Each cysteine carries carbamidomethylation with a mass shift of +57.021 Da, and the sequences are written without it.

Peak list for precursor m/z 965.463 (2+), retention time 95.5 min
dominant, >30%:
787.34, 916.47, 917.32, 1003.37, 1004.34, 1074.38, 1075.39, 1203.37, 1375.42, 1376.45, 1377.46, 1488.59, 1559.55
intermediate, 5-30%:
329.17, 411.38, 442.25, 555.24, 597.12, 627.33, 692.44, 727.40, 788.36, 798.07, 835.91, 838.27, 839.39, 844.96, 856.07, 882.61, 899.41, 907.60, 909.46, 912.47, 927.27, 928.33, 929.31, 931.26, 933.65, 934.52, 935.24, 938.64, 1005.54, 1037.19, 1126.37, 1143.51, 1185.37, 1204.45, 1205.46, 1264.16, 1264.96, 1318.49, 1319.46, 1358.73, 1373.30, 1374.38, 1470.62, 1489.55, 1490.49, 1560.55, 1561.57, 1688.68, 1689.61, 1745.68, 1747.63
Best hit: LQEALGDEASECSELLR(+10.01) - 0.99
Mods: a heavy SILAC label on R17
Elemental formula: C72[13C]6H130N18[15N]4O32S
Theoretical neutral mass: 1928.9025 Da
Bonds covered: 13 of 16
Protein match: TBC1 domain family member 2A (TBC1D2, Q9BYX2)
Position in protein: 517-533
Species: Homo sapiens
Measured neutral mass: 1928.911 Da
Labelled peaks: y3+ = 411.38, b4+ = 442.25, b5+ = 555.24, y5+ = 627.33, b7+ = 727.40, y6+ = 787.34, y6+ 13C = 788.36, y15-H2O++ = 835.91, b8-H2O+ = 838.27, y15++ = 844.96, y7+ = 916.47, y7+ 13C = 917.32, b9+ = 927.27, b9+ 13C = 928.33, y8+ = 1003.37, y8+ 13C = 1004.34, y9+ = 1074.38, y9+ 13C = 1075.39, b11-NH3+ = 1126.37, b11+ = 1143.51, y10-H2O+ = 1185.37, y10+ = 1203.37, y10+ 13C = 1204.45, y11+ = 1318.49, y11+ 13C = 1319.46, y12+ = 1375.42, y12+ 13C = 1376.45, y13-H2O+ = 1470.62, y13+ = 1488.59, y13+ 13C = 1489.55, y14+ = 1559.55, y14+ 13C = 1560.55, y15+ = 1688.68, y15+ 13C = 1689.61, b16+ = 1745.68

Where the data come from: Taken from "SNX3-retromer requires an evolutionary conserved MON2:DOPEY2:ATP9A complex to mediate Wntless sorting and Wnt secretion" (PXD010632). Species of origin: Homo sapiens. Recorded for this sample: strain: RPE-1; material: cell lysate; extract: GFP nanotrap immunoprecipitation; silac channels: GFP (light), GFP-SNX3 (medium), GFP-SNX12 (heavy). Proteolysis was carried out with trypsin. Precursors were fragmented using CID; instrument: LTQ Orbitrap Velos. MS2 resolution: low (0.5 m/z tolerance).